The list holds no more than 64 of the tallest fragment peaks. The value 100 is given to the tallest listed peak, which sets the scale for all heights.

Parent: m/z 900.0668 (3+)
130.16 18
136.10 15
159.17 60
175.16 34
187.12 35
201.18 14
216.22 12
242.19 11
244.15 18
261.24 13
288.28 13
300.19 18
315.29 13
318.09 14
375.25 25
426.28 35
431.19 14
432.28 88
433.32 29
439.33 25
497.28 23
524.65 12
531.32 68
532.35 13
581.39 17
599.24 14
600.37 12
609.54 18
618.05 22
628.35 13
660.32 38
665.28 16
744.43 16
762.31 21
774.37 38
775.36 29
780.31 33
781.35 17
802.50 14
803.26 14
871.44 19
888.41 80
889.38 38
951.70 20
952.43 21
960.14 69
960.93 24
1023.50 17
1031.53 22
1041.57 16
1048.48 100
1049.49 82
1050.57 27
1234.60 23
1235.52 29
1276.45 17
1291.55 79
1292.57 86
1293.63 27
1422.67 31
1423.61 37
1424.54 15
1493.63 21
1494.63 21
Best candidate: GELSDDYPSLQAMGWC[Carbamidomethyl]NNEVGSLR
Probability correct: 0.99
Formula: C113H172N32O41S2 | Theoretical neutral mass: 2697.1799 Da | Precursor error: -0.5 ppm | From protein: Beta-crystallin A4 (cryba4, Q52JI7) | Protein positions: 120-143 | Species: Danio rerio | Precursor neutral mass: 2697.179 Da | Residues whose order the peaks leave open: G1-E2, S4-D6, S9-Q11
Peak identities:
175.16: y1
288.28: y2
375.25: y3
432.28: y4
531.32: y5
660.32: y6
774.37: y7
888.41: y8
1048.48: y9
524.65: y9^2
1234.60: y10
618.05: y10^2
1291.55: y11
1422.67: y12
1493.63: y13
960.14: y17^2
1041.57: y18^2
187.12: b2
300.19: b3
780.31: b7
439.33: b8^2
1276.45: b12
871.44: y8-NH3
1031.53: y9-NH3
802.50: y14-H2O^2
599.24: b6-H2O
762.31: b7-H2O
136.10: immonium Y
159.17: immonium W
433.32: y4 M+1
532.35: y5 M+1
781.35: b7 M+1
889.38: y8 M+1
1049.49: y9 M+1
1494.63: y13 M+1

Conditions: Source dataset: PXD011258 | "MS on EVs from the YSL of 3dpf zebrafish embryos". The origin of the sample is Danio rerio. Sample conditions: material: extracellular vesicles. For digestion, trypsin was used. Peptides were fragmented with HCD and the spectra were recorded on LTQ Orbitrap. MS2 resolution: low (0.5 m/z tolerance).